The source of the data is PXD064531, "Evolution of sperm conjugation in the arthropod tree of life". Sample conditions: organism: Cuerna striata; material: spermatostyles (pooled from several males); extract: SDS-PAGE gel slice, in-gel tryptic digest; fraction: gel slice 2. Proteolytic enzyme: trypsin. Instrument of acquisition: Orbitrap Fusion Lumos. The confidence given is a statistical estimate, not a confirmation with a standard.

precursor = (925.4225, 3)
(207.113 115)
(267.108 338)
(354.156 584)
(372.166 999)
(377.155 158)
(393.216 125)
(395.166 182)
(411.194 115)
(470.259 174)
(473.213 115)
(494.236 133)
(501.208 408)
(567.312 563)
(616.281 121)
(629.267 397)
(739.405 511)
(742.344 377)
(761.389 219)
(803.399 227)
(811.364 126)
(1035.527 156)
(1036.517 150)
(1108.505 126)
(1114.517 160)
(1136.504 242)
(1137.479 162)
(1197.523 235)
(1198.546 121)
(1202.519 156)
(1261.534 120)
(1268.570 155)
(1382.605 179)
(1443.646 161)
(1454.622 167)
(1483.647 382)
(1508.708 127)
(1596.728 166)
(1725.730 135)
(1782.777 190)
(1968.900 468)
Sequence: AYHEQLSVGEITNAC(cam)FEPANQM(ox)VK + a sodium ion in place of a proton (+21.982 Da) (site open) (40%); alternatively anything else (60%)
Assigned peaks: 372.166 is b(3), 354.156 is b(3)-H2O, 739.405 is y(7)-CH4SO, 1968.900 is y(18)-CH4SO, 501.208 is b(4), 629.267 is b(5), 742.344 is b(6), 1136.504 is b(10), 803.399 is y(7), 395.166 is internal HEQ, 377.155 is internal HEQ-H2O, 811.364 is b(7)-H2O, 1108.505 is a(10), 393.216 is y(3), 616.281 is b(11)-H2O²⁺, 207.113 is a(2), 473.213 is a(4)